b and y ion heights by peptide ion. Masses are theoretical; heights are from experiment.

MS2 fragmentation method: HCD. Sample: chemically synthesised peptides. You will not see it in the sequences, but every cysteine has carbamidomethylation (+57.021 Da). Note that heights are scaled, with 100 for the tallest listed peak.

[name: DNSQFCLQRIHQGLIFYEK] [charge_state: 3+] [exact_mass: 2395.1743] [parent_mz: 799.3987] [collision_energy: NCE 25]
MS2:
147.113 | 25 "y1"; 230.077 | 42 "b2"; 276.155 | 17 "y2"; 317.109 | 17 "b3"; 439.219 | 17 "y3"; 445.168 | 17 "b4"; 567.801 | 17 "y9²⁺"; 586.287 | 17 "y4";
592.236 | 8 "b5"; 699.371 | 8 "y5"; 700.330 | 25 "b11²⁺"; 702.393 | 17 "y11²⁺"; 764.360 | 25 "b12²⁺"; 766.423 | 17 "y12²⁺"; 822.965 | 25 "y13²⁺"; 849.412 | 25 "b14²⁺";
869.477 | 25 "y7"; 902.980 | 67 "y14²⁺"; 905.954 | 25 "b15²⁺"; 976.514 | 100 "y15²⁺"; 979.489 | 33 "b16²⁺"; 997.535 | 25 "y8"; 1040.543 | 33 "y16²⁺"; 1061.020 | 17 "b17²⁺";
1084.059 | 50 "y17²⁺"; 1125.542 | 33 "b18²⁺"; 1134.594 | 17 "y9"; 1262.595 | 8 "b10"

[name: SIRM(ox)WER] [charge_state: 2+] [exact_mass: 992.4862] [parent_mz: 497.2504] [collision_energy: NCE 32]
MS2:
175.119 | 100 "y1"; 201.123 | 18 "b2"; 304.162 | 6 "y2"; 345.673 | 1 "b5²⁺"; 357.224 | 18 "b3"; 397.192 | 2 "y5²⁺"; 410.195 | 2 "b6²⁺"; 453.734 | 1 "y6²⁺";
490.241 | 27 "y3"; 504.260 | 3 "b4"; 637.276 | 10 "y4"; 690.339 | 7 "b5"; 819.382 | 19 "b6"

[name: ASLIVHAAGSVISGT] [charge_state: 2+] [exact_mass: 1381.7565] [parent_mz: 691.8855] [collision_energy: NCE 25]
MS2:
120.066 | 14 "y1"; 159.076 | 26 "b2"; 177.087 | 15 "y2"; 264.119 | 38 "y3"; 272.160 | 8 "b3"; 377.203 | 23 "y4"; 385.245 | 8 "b4"; 454.253 | 6 "b10²⁺";
476.271 | 4 "y5"; 484.313 | 5 "b5"; 503.788 | 24 "b11²⁺"; 560.330 | 19 "b12²⁺"; 603.846 | 35 "b13²⁺"; 620.325 | 4 "y7"; 621.372 | 10 "b6"; 632.356 | 9 "b14²⁺";
691.362 | 45 "y8"; 763.446 | 23 "b8"; 820.468 | 10 "b9"; 899.458 | 4 "y10"; 907.500 | 26 "b10"; 998.527 | 6 "y11"; 1006.568 | 56 "b11"; 1111.611 | 3 "y12";
1119.652 | 100 "b12"; 1206.684 | 15 "b13"; 1263.706 | 3 "b14"

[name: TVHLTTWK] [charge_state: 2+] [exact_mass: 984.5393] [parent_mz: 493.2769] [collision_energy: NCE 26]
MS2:
147.113 | 5 "y1"; 201.123 | 7 "b2"; 333.192 | 2 "y2"; 338.182 | 11 "b3"; 393.219 | 100 "y6²⁺"; 434.240 | 2 "y3"; 442.753 | 6 "y7²⁺"; 451.266 | 3 "b4";
535.287 | 8 "y4"; 552.314 | 1 "b5"; 648.372 | 15 "y5"; 653.362 | 2 "b6"; 785.430 | 28 "y6"; 839.441 | 1 "b7"

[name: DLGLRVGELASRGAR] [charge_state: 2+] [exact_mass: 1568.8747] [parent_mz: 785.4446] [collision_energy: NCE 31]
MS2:
175.119 | 5 "y1"; 229.118 | 3 "b2"; 286.140 | 2 "b3"; 303.178 | 5 "y3"; 555.325 | 5 "b5"; 634.359 | 3 "b12²⁺"; 662.870 | 3 "b13²⁺"; 671.389 | 4 "y13²⁺";
698.389 | 14 "b14²⁺"; 727.931 | 100 "y14²⁺"; 730.432 | 4 "y7"; 840.457 | 5 "b8"; 1015.564 | 2 "y10"; 1024.579 | 1 "b10"; 1395.770 | 2 "b14"

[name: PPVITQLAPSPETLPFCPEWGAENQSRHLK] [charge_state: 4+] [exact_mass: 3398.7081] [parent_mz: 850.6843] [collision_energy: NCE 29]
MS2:
294.181 | 5 "b3"; 407.265 | 9 "b4"; 508.313 | 3 "b5"; 636.372 | 13 "b6"; 652.644 | 12 "y16³⁺"; 663.339 | 2 "y11²⁺"; 690.339 | 1 "y17³⁺"; 749.456 | 15 "b7";
776.387 | 13 "y13²⁺"; 799.387 | 10 "y20³⁺"; 820.493 | 41 "b8"; 828.397 | 2 "y21³⁺"; 856.402 | 10 "y14²⁺"; 860.748 | 2 "y22³⁺"; 882.490 | 2 "y7"; 884.427 | 2 "y23³⁺";
929.936 | 5 "y15²⁺"; 978.463 | 100 "y16²⁺"; 1004.578 | 21 "b10"; 1035.005 | 6 "y17²⁺"; 1082.570 | 2 "y9"; 1085.529 | 9 "y18²⁺"; 1139.592 | 3 "y10"; 1150.050 | 3 "y19²⁺";
1198.576 | 8 "y20²⁺"; 1230.673 | 1 "b12"; 1242.092 | 3 "y21²⁺"; 1290.619 | 6 "y22²⁺"; 1325.671 | 2 "y11"; 1331.721 | 2 "b13"; 1444.805 | 1 "b14"; 1551.766 | 4 "y13";
1553.774 | 1 "y27²⁺"

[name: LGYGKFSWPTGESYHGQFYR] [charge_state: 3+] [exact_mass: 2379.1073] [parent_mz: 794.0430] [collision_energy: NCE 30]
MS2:
171.113 | 9 "b2"; 175.119 | 12 "y1"; 334.176 | 2 "b3"; 338.182 | 2 "y2"; 391.198 | 5 "b4"; 404.198 | 20 "y6²⁺"; 485.251 | 5 "y3"; 485.730 | 2 "y7²⁺";
519.293 | 7 "b5"; 529.246 | 10 "y8²⁺"; 613.309 | 3 "y4"; 622.278 | 11 "y10²⁺"; 666.361 | 8 "b6"; 670.331 | 49 "y5"; 672.802 | 11 "y11²⁺"; 721.328 | 100 "y12²⁺";
753.393 | 7 "b7"; 807.390 | 31 "y6"; 814.368 | 25 "y13²⁺"; 855.899 | 2 "b15²⁺"; 857.884 | 20 "y14²⁺"; 931.418 | 21 "y15²⁺"; 939.472 | 23 "b8"; 970.453 | 12 "y7";
995.466 | 7 "y16²⁺"; 1023.977 | 14 "y17²⁺"; 1057.485 | 16 "y8"; 1105.508 | 2 "y18²⁺"; 1186.528 | 6 "y9"; 1243.549 | 17 "y10"; 1344.597 | 11 "y11"; 1441.650 | 22 "y12"

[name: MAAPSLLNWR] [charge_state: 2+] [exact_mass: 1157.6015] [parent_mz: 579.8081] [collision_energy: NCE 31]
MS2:
175.119 | 4 "y1"; 203.085 | 63 "b2"; 274.122 | 31 "b3"; 351.208 | 1 "y5²⁺"; 361.198 | 4 "y2"; 443.251 | 100 "y7²⁺"; 458.207 | 2 "b5"; 475.241 | 13 "y3";
478.769 | 13 "y8²⁺"; 571.291 | 1 "b6"; 588.325 | 19 "y4"; 701.409 | 14 "y5"; 788.441 | 28 "y6"; 798.418 | 2 "b8"; 885.494 | 67 "y7"; 956.531 | 15 "y8";
1027.568 | 8 "y9"